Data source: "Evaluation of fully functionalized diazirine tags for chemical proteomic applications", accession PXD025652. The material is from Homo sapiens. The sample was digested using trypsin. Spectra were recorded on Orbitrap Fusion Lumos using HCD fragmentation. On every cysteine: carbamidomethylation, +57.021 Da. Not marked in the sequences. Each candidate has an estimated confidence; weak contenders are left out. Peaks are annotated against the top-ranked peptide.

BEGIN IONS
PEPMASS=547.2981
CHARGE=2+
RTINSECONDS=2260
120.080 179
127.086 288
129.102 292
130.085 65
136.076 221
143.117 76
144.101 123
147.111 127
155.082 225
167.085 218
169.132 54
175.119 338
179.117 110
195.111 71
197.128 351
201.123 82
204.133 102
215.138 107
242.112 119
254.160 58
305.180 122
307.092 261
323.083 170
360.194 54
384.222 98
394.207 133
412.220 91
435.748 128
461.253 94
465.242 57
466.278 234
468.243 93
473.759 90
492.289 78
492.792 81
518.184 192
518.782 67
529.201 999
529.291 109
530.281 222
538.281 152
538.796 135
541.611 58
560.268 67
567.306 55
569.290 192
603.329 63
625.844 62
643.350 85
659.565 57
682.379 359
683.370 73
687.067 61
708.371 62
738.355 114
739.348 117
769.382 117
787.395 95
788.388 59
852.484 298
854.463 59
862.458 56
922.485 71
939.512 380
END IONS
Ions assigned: 147.111 -> y1; 204.133 -> y2; 305.180 -> y3; 468.243 -> y4; 569.290 -> y5; 682.379 -> y6; 852.484 -> y8; 939.512 -> y9; 518.782 -> y10 2+; 155.082 -> b2; 242.112 -> b3; 412.220 -> b5; 129.102 -> y1-H2O; 130.085 -> y1-NH3; 922.485 -> y9-NH3; 461.253 -> y9-H2O 2+; 394.207 -> b5-H2O; 127.086 -> a2; 384.222 -> a5; 538.281 -> p-H2O 2+; 136.076 -> immonium Y
Proposed peptide: GPSGLLTYTGK [99%]
Elemental formula: C49H80N12O16; Calculated monoisotopic mass: 1092.5815 Da; Intensity explained: 38%; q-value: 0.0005; Taxon: Homo sapiens